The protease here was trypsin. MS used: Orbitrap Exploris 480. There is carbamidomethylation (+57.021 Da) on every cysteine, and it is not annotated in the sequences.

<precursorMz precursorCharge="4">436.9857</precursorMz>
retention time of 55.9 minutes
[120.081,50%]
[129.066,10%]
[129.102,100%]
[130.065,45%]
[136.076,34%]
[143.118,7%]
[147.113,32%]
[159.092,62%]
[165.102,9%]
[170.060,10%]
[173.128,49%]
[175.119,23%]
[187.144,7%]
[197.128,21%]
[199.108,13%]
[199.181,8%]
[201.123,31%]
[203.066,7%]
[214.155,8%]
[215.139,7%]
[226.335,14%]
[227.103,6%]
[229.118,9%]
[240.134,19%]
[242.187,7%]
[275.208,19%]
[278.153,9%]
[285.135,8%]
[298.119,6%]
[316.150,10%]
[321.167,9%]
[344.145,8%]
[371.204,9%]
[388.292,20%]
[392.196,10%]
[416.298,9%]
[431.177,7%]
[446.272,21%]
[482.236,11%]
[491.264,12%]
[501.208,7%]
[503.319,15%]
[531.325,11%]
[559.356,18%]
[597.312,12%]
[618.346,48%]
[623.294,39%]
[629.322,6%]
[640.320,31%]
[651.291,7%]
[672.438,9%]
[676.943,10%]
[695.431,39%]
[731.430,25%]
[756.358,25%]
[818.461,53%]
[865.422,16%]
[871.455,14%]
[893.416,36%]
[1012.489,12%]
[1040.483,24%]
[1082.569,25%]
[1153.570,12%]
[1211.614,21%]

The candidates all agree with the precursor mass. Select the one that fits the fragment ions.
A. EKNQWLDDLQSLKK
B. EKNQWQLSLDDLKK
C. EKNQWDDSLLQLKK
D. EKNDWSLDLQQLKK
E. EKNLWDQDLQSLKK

B

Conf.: secure
Fragment ions: 129.102 (y1-H2O); 147.113 (y1); 159.092 (immonium W); 240.134 (b2-H2O); 275.208 (y2); 316.150 (int. SLD); 344.145 (int. LDD); 371.204 (int. KNQ); 388.292 (y3); 431.177 (int. SLDD); 482.236 (b4-H2O); 503.319 (y4); 618.346 (y5); 731.430 (y6); 818.461 (y7)